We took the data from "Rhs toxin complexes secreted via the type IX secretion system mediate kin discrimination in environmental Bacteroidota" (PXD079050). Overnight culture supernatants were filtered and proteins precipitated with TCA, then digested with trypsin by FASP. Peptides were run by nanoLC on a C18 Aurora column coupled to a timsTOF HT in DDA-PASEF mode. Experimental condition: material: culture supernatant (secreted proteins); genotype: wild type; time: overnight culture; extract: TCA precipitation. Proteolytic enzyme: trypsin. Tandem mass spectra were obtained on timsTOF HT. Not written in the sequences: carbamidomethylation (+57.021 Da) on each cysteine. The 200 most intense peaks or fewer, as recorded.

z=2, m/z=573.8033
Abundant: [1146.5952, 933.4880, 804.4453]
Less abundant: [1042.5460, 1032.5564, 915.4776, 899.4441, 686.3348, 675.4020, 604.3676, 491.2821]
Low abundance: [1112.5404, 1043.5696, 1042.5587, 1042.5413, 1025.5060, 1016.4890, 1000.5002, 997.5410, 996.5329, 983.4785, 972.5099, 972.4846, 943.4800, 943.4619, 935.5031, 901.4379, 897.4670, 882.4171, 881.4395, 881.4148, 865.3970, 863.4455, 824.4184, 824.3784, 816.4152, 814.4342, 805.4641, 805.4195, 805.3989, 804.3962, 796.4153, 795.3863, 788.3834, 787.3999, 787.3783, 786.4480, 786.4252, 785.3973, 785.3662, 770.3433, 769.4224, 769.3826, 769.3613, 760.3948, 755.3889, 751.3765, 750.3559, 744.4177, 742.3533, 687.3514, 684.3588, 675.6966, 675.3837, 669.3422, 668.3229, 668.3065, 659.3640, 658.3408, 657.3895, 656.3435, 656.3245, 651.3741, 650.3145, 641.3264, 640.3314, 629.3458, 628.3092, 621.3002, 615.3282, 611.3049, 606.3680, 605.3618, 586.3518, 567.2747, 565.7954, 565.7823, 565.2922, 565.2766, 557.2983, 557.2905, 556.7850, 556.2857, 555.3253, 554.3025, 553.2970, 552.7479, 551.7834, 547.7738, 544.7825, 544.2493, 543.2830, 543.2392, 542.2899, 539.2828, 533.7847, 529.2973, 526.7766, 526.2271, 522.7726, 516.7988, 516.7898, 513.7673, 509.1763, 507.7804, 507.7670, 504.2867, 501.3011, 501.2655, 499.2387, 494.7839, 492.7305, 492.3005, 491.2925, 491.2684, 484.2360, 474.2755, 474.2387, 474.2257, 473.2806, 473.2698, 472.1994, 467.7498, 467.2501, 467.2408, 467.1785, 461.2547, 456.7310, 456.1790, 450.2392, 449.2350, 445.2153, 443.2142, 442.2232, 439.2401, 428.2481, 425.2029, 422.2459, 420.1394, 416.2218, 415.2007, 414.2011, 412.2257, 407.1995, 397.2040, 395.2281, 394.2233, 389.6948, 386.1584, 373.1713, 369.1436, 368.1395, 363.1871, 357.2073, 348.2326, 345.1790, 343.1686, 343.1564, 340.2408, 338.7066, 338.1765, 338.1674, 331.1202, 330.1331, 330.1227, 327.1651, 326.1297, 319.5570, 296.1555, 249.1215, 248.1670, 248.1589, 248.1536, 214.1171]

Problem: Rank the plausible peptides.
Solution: NVEEAIKDTK (99%)

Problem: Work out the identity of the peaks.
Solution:
248.16	y(2)
363.19	y(3)
491.28	y(4)
604.37	y(5)
675.40	y(6)
804.45	y(7)
933.49	y(8)
467.25	y(8) 2+
1032.56	y(9)
516.79	y(9) 2+
214.12	b(2)
343.16	b(3)
472.20	b(4)
543.24	b(5)
656.32	b(6)
899.44	b(8)
1000.50	b(9)
345.18	y(3)-H2O
473.27	y(4)-H2O
586.35	y(5)-H2O
657.39	y(6)-H2O
786.43	y(7)-H2O
915.48	y(8)-H2O
507.78	y(9)-H2O 2+
326.13	b(3)-NH3
881.44	b(8)-H2O
983.48	b(9)-NH3
565.29	precursor-NH3 2+
1146.60	precursor
428.25	int. AIKD
443.21	int. EEAI
467.75	y(8) 2+ iso1
565.80	precursor-NH3 2+ iso1